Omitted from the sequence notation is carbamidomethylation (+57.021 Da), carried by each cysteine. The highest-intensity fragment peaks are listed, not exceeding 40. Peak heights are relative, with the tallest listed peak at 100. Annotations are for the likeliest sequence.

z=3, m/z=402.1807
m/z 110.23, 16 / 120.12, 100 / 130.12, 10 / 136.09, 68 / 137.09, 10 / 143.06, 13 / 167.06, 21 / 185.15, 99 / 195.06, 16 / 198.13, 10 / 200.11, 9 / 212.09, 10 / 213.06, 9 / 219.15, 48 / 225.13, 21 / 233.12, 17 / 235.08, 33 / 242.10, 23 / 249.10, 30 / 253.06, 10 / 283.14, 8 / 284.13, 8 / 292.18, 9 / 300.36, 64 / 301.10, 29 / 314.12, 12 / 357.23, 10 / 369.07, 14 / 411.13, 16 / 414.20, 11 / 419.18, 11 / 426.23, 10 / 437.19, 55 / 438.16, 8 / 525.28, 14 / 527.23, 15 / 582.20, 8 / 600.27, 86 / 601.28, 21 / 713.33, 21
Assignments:
185.15	y1 +R(+10)
437.19	y3 +HD
219.15	y3^2+
600.27	y4 +Y
301.10	y4^2+
713.33	y5 +I
357.23	y5^2+
167.06	y1-18
283.14	y2-17
419.18	y3-18
212.09	b2-18
120.12	imm(F)
136.09	imm(Y)
438.16	y3 M+1
601.28	y4 M+1
Candidates, best first:
1. DNDFIYHDR(+10), 99%
Mods: a heavy SILAC label on R9; Elemental formula: C46[13C]6H71N11[15N]4O18; Calculated mass: 1203.5184 Da; Mass error: +1.5 ppm; Bond coverage: 4 of 8; From protein: Programmed cell death 6-interacting protein (PDCD6IP, Q8WUM4); Order taken from the database: D1-F4, H7-D8

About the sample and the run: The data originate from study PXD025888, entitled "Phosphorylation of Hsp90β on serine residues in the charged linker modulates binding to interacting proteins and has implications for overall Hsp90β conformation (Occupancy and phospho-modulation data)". The sample was prepared from Homo sapiens. The instrument was Orbitrap Fusion. MS2 resolution: low (0.5 m/z tolerance).